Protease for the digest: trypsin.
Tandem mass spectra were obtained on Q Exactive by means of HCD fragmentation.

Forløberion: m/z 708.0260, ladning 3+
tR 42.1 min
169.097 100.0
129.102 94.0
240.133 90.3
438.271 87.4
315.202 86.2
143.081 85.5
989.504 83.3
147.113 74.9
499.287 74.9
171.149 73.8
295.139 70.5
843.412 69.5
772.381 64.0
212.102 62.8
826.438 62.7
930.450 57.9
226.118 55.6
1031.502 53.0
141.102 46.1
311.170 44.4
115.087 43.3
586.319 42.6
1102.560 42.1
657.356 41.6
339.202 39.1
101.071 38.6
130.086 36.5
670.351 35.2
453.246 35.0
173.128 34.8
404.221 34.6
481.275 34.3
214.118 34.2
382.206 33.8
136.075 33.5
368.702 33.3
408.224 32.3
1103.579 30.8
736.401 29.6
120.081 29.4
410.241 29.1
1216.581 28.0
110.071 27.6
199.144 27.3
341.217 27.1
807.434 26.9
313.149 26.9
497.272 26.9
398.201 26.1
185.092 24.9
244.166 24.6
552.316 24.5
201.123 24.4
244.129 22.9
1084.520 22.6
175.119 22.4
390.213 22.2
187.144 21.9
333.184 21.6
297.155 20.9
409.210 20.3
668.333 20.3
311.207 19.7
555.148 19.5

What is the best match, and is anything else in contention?
AAAPAAVASPAAAATSADASPSPAK (prob. 90%)

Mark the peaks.
y1 147.113; y3 315.202; y5 499.287; y6 586.319; y7 657.356; y8 772.381; y9 843.412; y10 930.450; y11 1031.502; b2 143.081; b3 214.118; b4 311.170; b5 382.206; b6 453.246; b7 552.316; b10 807.434; y1-H2O 129.102; y1-NH3 130.086; y2-NH3 201.123; y5-H2O 481.275; y12-H2O 1084.520; a2 115.087; internal AAT-H2O 226.118; internal AAP 240.133; internal AAT 244.129; internal PAAV 339.202; internal PAAVA 410.241; internal PAAVAS 497.272

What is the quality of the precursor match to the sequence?
The theoretical m/z is 708.0307, which gives an error of -6.6 ppm.

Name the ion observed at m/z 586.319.
m/z 586.319 corresponds to y6, i.e. the last 6 residues (SPSPAK), charge 1+.

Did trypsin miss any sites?
Zero missed sites.

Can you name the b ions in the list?
b2, b3, b4, b5, b6, b7 and b10.